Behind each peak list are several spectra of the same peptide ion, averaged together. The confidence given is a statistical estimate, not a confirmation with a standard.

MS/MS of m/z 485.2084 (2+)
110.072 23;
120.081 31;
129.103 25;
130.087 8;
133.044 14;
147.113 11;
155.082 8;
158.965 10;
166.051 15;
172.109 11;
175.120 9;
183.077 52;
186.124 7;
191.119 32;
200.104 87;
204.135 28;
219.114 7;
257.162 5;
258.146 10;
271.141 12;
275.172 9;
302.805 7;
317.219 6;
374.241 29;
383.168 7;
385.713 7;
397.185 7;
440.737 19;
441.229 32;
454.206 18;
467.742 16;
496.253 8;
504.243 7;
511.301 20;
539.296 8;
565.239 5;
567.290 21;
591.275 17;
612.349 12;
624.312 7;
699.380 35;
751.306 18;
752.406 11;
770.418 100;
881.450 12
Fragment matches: y1+ (147.113); y2+ (275.172); y5+ (504.243); y6+ (591.275); y7+ (751.306); b2+ (219.114); y1-H2O+ (129.103); y1-NH3+ (130.087); y2-H2O+ (257.162); y2-NH3+ (258.146); a2+ (191.119); F immonium (120.081); C(cam) immonium (133.044)
Putative peptide: AFC(+57.02)SGGDQK, 99%
Mods: carbamidomethylation on C3; Molecular formula: C39H60N12O15S; Calculated mass: 968.4022 Da; Share of listed intensity explained: 23%; Protein's organism: Escherichia coli

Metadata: Sample from Escherichia coli. Fragment ions were generated by HCD.